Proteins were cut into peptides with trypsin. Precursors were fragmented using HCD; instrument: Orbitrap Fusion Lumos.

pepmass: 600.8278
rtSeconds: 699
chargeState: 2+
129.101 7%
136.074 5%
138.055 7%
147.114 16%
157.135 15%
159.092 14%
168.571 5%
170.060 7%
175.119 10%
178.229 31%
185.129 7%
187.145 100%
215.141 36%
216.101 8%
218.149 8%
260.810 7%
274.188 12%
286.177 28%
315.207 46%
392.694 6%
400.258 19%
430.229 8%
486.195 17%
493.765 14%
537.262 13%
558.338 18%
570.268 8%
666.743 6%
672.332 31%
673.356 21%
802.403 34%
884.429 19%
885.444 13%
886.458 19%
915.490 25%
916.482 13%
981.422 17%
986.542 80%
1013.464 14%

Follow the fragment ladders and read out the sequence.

Precursor at m/z 600.8278 and 2+, hence neutral mass 1199.641 Da.

Series: y; read from: C-terminus; start: water plus a proton (19.018):
y1 147.114: +128.096 = K
y2 218.149: +71.035 = A
y3 315.207: +97.058 = P
y4 430.229: +115.022 = D
y5 558.338: +128.109 = K
y6 673.356: +115.018 = D
y7 802.403: +129.047 = E
y8 915.490: +113.087 = L/I
y9 986.542: +71.052 = A
End of the y ladder to MH+: 214.11 = a gap consistent with D + V

In the b series, reading runs from the N-terminus and begins at a proton (1.007):
b2 215.141: +214.134 = a gap consistent with L/I + T
b3 286.177: +71.036 = A
b? 886.458: +600.281 = a gap that this step does not resolve
Taking water and the last b ion from MH+ leaves 296.18 = a gap that this step does not resolve

So far the sequence reads [214.134]ALEDKDPAK, with masses in place of the unread parts. L is written for L/I.

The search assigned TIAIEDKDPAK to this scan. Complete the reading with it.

214.134: TI, 214.132 by calculation
Total: 1199.640 Da calculated, 1199.641 Da from the precursor.

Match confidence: 0.99
Fragment ions:
| m/z | ion |
|---|---|
| 147.11 | y(1) |
| 218.15 | y(2) |
| 315.21 | y(3) |
| 430.23 | y(4) |
| 558.34 | y(5) |
| 673.36 | y(6) |
| 802.40 | y(7) |
| 915.49 | y(8) |
| 986.54 | y(9) |
| 493.77 | y(9)++ |
| 215.14 | b(2) |
| 286.18 | b(3) |
| 886.46 | b(8) |
| 392.69 | y(7)-H2O++ |
| 187.15 | a(2) |
| 157.14 | int. IA-CO |
| 185.13 | int. IA |